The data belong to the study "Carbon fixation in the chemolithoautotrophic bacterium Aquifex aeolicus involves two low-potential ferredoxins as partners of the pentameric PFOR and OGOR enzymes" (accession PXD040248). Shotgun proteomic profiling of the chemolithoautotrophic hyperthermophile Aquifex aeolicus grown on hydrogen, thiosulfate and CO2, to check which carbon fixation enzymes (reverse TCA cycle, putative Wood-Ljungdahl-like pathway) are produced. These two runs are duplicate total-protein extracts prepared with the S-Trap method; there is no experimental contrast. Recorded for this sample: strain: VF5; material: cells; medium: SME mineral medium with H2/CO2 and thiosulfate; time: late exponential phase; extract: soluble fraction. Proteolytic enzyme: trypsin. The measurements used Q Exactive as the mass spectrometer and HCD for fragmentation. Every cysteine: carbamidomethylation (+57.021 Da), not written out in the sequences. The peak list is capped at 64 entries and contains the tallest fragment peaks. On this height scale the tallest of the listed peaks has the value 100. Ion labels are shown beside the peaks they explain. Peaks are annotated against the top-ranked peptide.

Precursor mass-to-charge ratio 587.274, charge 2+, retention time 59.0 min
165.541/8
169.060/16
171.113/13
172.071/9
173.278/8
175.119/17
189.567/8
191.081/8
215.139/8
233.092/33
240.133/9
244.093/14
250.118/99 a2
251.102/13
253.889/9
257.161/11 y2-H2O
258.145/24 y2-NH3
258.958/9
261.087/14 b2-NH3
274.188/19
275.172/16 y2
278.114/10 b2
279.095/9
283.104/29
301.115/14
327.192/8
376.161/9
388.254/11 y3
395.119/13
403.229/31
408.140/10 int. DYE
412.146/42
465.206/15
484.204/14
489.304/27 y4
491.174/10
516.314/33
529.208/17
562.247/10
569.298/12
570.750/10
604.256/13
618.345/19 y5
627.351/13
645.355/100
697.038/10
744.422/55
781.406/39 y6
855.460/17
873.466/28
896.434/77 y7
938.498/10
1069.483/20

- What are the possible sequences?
  NYDYETLQK
How sure: 99%
Probably mixed in: EGNEVEIEVR [z=2] - y1 175.119, y2 274.188, b3 301.115, y3 403.229, y4 516.314, y5 645.355, y6 744.422, y7 873.466